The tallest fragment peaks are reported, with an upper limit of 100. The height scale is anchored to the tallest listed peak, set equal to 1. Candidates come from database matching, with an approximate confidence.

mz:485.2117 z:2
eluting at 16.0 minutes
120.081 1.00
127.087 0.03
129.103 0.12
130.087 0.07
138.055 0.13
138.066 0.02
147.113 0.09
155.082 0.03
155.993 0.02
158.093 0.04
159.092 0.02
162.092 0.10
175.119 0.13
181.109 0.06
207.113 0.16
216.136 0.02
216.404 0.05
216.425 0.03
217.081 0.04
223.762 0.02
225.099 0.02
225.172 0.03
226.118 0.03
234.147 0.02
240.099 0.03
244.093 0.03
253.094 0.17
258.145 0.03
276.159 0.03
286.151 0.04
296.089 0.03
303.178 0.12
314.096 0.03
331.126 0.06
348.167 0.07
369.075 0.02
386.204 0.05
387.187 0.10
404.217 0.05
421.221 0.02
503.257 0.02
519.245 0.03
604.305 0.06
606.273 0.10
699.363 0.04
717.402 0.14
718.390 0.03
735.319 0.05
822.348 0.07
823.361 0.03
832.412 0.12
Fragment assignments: 120.081 is immonium F | 129.103 is y1-H2O+ | 130.087 is y1-NH3+ | 147.113 is y1+ | 207.113 is a2+ | 217.081 is int. SE | 244.093 is int. DQ | 258.145 is y2-H2O+ | 276.159 is y2+ | 331.126 is int. SDQ | 386.204 is y3-H2O+ | 387.187 is y3-NH3+ | 404.217 is y3+ | 519.245 is y4+ | 606.273 is y5+ | 735.319 is y6+ | 822.348 is y7+
Best candidate: FSESDQEK - 99%
PTMs: none
Elemental formula: C40H60N10O18
Precursor mass error: +0.1 ppm
Intensity explained: 54%
Backbone bonds with an ion: 7 of 7
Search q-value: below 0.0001
From protein: Peroxidase (PMI1836, B4EZS4)
Position in protein: 185-192
Residues whose order the peaks leave open: none

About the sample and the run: Organisms in this study: Candida albicans and Proteus mirabilis HI4320. The sample: strain: HI4320; medium: KBM cell culture medium; treatment: none (unconditioned medium); time: 5 h. Enzyme: trypsin. Instrument for these spectra: Q Exactive HF.